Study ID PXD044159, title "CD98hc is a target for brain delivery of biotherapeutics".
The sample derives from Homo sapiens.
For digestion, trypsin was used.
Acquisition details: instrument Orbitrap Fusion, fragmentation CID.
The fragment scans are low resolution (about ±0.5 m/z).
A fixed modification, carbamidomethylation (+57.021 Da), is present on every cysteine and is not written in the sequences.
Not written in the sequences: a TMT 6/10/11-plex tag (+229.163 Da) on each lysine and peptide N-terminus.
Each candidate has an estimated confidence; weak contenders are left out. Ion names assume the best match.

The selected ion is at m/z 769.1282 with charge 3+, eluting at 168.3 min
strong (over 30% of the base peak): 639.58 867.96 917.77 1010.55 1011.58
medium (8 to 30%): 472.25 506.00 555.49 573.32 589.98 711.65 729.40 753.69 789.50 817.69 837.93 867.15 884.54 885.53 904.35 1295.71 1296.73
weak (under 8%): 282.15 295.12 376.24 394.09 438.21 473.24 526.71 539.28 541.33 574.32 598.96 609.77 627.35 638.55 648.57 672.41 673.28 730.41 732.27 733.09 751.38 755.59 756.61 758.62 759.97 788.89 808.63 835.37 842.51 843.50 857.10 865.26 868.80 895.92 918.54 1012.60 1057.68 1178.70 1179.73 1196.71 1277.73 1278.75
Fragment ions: 472.25: y4+, 473.24: y4+ 13C, 506.00: y10++, 541.33: b3+, 555.49: y11++, 573.32: y5+, 574.32: y5+ 13C, 589.98: b10-H2O++ or y12-H2O++, 627.35: y13++, 639.58: b11-H2O++, 672.41: y6+, 673.28: y6+ 13C, 711.65: y15++, 729.40: y7+, 730.41: y7+ 13C, 755.59: b5+, 756.61: b5+ 13C, 817.69: b15++, 842.51: y8+, 843.50: y8+ 13C, 867.15: b16++, 884.54: b6+, 885.53: b6+ 13C, 917.77: b17++, 1010.55: y10+, 1011.58: y10+ 13C, 1277.73: b11-H2O+, 1278.75: b11-H2O+ 13C, 1295.71: b11+, 1296.73: b11+ 13C
Call: VLVTIEPAGSVPALGVTPTVR
Posterior probability: 0.99
Modified residues: only the fixed ones | Calculated mass: 2304.3620 Da | Share of listed intensity explained: 71% | Cleavages seen: 11 of 20 | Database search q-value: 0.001 | Termini: one end was not made by the enzyme | Order not shown by the fragments: V1-V3, T4-I5, P7-A8, G9-S10, P12-A13, P18-R21